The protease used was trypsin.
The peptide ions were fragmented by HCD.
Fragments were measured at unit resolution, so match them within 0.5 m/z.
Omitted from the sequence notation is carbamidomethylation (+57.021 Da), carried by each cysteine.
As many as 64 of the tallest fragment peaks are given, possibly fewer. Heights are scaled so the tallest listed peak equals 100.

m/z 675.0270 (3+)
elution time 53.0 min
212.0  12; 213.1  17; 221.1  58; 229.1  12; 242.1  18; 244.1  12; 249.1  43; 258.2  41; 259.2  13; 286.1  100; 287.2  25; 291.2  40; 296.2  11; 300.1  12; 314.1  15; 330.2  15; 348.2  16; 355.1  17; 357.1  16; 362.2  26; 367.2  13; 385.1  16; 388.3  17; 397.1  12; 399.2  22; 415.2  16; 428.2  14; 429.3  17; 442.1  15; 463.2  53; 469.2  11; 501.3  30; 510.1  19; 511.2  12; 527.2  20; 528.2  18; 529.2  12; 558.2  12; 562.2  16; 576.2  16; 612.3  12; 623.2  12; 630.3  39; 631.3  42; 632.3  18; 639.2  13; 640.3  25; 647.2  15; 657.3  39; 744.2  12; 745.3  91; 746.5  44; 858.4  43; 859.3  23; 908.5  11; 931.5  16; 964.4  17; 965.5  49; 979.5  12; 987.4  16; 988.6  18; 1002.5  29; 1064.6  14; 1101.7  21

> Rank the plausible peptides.
- VWLQLGPNQEIDELNVR (confidence 99%)

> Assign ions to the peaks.
b2 286.1 | y6 745.3 | y6 M+1 746.5 | y7 858.4 | a2 258.2 | y5 630.3 | y4 501.3 | b5 640.3 | y7 M+1 859.3 | b3 399.2 | b4 527.2 | y3 388.3 | y8 987.4 | y5-H2O or a5 612.3 | y9++ 558.2 | b8 908.5

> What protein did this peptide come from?
Uncharacterized lipoprotein YdeJ (ydeJ, P96667), residues 104 to 120.

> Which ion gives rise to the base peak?
Ion b2 is the peak at m/z 286.1: the first 2 residues (VW), charge 1+.